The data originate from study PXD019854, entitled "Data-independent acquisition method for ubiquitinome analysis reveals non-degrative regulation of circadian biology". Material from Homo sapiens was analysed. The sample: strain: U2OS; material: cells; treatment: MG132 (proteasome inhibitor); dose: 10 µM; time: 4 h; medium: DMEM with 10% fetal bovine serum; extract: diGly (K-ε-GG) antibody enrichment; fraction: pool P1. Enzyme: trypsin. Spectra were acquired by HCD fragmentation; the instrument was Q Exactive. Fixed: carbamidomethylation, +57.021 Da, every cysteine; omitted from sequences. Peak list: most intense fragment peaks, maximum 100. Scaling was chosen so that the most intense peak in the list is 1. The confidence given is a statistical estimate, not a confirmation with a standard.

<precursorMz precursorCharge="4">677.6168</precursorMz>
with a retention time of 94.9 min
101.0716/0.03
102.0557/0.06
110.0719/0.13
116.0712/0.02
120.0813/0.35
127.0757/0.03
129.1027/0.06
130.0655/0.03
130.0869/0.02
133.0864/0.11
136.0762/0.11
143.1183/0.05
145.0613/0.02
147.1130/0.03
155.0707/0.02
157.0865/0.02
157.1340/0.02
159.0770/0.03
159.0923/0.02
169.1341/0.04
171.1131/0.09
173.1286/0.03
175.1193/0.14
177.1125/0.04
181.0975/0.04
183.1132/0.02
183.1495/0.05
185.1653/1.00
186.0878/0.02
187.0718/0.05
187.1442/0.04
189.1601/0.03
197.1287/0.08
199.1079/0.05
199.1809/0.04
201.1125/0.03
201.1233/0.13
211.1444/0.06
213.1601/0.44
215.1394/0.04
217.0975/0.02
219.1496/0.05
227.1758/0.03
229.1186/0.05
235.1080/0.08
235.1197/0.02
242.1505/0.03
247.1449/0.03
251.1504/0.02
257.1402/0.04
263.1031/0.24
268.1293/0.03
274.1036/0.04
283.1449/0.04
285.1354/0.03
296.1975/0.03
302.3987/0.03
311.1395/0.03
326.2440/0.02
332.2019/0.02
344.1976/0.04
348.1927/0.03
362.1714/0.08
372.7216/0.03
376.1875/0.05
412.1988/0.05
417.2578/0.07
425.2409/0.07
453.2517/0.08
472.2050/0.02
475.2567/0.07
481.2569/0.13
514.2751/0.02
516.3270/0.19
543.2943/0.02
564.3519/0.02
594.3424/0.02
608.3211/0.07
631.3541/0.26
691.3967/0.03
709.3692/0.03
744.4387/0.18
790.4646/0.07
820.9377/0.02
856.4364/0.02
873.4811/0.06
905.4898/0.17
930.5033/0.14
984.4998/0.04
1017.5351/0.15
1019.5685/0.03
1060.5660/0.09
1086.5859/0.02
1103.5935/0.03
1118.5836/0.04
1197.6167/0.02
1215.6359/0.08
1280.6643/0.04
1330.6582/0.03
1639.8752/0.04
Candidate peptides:
#1 LVFDIPVFHPLVDPTSGELDVK[+114.0429]R - very strong, 99%
PTMs: a diglycine remnant of ubiquitin on K22 | Calculated monoisotopic mass: 2706.4381 Da | Precursor error: -0.0 ppm | Backbone bonds with an ion: 15 of 22 | Protein: AKT-interacting protein (AKTIP, Q9H8T0) | Location: 140-162 | Observed mass: 2706.438 Da | Residues whose order the peaks leave open: L1-V2, F3-D4, P6-H9, P10-V12
Explained peaks: imm(E) (102.0557) | imm(H) (110.0719) | imm(F) (120.0813) | SG internal (145.0613) | GE-CO internal (159.0770) | PV-CO internal (169.1341) | PT-CO internal (171.1131) | y1 (175.1193) | PT-H2O internal (181.0975) | IP-CO internal (183.1495) | a2 (185.1653) | GE internal (187.0718) | PV internal (197.1287) | PT internal (199.1079) | DI-CO internal (201.1233) | IP internal (211.1444) | b2 (213.1601) | VF-CO internal (219.1496) | DI internal (229.1186) | FD-CO internal (235.1080) | HP internal (235.1197) | VF internal (247.1449) | FH-CO internal (257.1402) | FD internal (263.1031) | SGE internal (274.1036) | FH internal (285.1354) | PVF internal (344.1976) | VFD internal (362.1714) | y5^2+ (372.7216) | FDI internal (376.1875) | y2 (417.2578) | DIPV internal (425.2409) | PTSGE internal (472.2050) | b4 (475.2567) | PVFH internal (481.2569) | y3 (516.3270) | y10^2+ (608.3211) | y4 (631.3541) | PVFHPL internal (691.3967) | y5 (744.4387) | y6 (873.4811) | y7 (930.5033) | y8 (1017.5351) | y18^2+ (1060.5660) | y9 (1118.5836) | y10-H2O (1197.6167) | y10 (1215.6359) | y11 (1330.6582) | y14 (1639.8752)